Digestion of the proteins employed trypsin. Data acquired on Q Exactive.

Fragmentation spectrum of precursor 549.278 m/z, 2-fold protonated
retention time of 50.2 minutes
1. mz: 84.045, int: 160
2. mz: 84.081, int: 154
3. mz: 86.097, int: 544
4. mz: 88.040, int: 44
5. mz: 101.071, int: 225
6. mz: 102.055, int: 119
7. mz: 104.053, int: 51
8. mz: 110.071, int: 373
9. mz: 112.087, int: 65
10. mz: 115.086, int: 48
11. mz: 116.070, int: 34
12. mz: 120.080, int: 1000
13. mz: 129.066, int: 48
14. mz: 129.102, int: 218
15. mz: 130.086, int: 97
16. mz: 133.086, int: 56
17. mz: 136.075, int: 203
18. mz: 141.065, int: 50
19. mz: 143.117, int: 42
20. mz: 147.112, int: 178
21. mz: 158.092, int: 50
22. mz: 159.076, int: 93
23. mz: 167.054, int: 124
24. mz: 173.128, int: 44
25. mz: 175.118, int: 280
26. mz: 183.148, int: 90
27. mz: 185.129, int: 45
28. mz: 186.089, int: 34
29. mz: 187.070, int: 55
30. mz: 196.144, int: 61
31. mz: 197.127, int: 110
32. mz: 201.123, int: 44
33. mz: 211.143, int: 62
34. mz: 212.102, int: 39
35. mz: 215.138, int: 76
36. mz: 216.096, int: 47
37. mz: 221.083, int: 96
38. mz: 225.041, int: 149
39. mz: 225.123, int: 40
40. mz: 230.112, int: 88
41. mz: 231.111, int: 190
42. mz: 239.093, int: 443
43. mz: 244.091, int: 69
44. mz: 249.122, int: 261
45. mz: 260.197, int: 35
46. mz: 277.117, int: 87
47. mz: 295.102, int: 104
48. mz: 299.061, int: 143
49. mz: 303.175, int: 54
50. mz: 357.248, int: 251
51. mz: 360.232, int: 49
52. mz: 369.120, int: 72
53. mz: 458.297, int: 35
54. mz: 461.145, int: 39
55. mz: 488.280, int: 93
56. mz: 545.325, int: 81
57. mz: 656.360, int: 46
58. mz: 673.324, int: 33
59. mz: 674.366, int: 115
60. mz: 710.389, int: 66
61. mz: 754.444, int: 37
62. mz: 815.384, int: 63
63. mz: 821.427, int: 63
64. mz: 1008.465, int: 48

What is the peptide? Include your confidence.
EFFESTPIK
Reliability: confident, 99%
Other candidates: -

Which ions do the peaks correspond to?
- y1, 147.112
- y2, 260.197
- y3, 357.248
- y4, 458.297
- y5, 545.325
- y6, 674.366
- y7, 821.427
- b2, 277.117
- y1-18, 129.102
- y1-17, 130.086
- y6-18, 656.360
- a1, 102.055
- a2, 249.122
- Imm-E-18, 84.045
- Imm-K-17, 84.081
- Imm-L/I, 86.097
- Imm-F, 120.080